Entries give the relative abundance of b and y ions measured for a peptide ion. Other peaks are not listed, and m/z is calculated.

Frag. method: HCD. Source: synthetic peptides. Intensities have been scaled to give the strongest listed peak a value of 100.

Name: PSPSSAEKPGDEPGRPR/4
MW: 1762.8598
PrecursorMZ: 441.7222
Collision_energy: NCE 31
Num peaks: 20
175.119 11 y1
185.092 30 b2
291.677 29 y5²⁺
327.502 21 y9³⁺
356.198 27 y6²⁺
370.200 3 y10³⁺
436.893 4 y12³⁺
465.904 10 y13³⁺
490.749 100 y9²⁺
494.915 18 y14³⁺
527.266 86 y15³⁺
554.797 12 y10²⁺
556.276 35 y16³⁺
582.347 8 y5
619.318 9 y11²⁺
654.836 11 y12²⁺
656.289 3 b7
698.352 28 y13²⁺
711.390 5 y6
741.868 40 y14²⁺

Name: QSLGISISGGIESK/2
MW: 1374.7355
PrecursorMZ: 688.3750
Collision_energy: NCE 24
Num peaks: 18
147.113 5 y1
216.098 15 b2
234.145 10 y2
329.182 8 b3
363.187 3 y3
386.203 8 b4
499.287 8 b5
524.288 2 y11²⁺
533.293 2 y5
580.830 3 y12²⁺
590.314 13 y6
677.346 38 y7
790.430 16 y8
877.463 100 y9
990.547 11 y10
1047.568 43 y11
1160.652 17 y12
1247.684 6 y13

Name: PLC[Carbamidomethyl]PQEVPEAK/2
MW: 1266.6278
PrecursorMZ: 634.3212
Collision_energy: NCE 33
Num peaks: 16
147.113 32 y1
211.144 57 b2
218.150 29 y2
371.175 83 b3
444.245 86 y4
449.237 17 y8²⁺
529.253 48 y9²⁺
543.314 9 y5
596.286 4 b5
672.356 12 y6
725.329 13 b6
800.415 8 y7
824.397 25 b7
897.468 100 y8
1057.498 32 y9
1170.582 8 y10

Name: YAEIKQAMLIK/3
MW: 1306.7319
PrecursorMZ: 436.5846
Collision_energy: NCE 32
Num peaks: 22
147.113 100 y1
187.144 3 y3²⁺
235.108 45 b2
260.197 55 y2
364.150 19 b3
373.281 23 y3
402.716 2 b7²⁺
416.260 36 y7²⁺
468.236 5 b8²⁺
472.802 26 y8²⁺
477.234 9 b4
504.321 19 y4
524.778 1 b9²⁺
537.323 7 y9²⁺
572.842 47 y10²⁺
575.359 35 y5
703.417 50 y6
733.388 4 b6
804.425 3 b7
831.512 34 y7
935.466 3 b8
944.596 10 y8

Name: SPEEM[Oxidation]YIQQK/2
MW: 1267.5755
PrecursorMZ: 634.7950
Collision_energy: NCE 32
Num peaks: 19
147.113 37 y1
185.092 78 b2
275.171 40 y2
314.135 44 b3
403.230 46 y3
413.710 2 y6²⁺
443.177 27 b4
478.231 2 y7²⁺
516.314 37 y4
542.753 2 y8²⁺
590.213 20 b5
591.279 100 y9²⁺
679.377 42 y5
753.276 20 b6
826.413 28 y6
866.360 15 b7
955.455 38 y7
994.419 5 b8
1084.498 38 y8

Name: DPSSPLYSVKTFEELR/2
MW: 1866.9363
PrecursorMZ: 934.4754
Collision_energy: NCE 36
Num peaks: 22
175.119 38 y1
213.087 33 b2
288.203 34 y2
300.119 23 b3
387.151 8 b4
417.246 23 y3
484.204 5 b5
636.335 20 y10²⁺
692.877 7 y11²⁺
693.357 20 y5
741.404 40 y12²⁺
784.920 8 y13²⁺
794.404 62 y6
876.962 9 y15²⁺
922.499 85 y7
1021.568 46 y8
1108.600 100 y9
1271.663 62 y10
1384.747 20 y11
1481.800 59 y12
1568.832 8 y13
1655.864 9 y14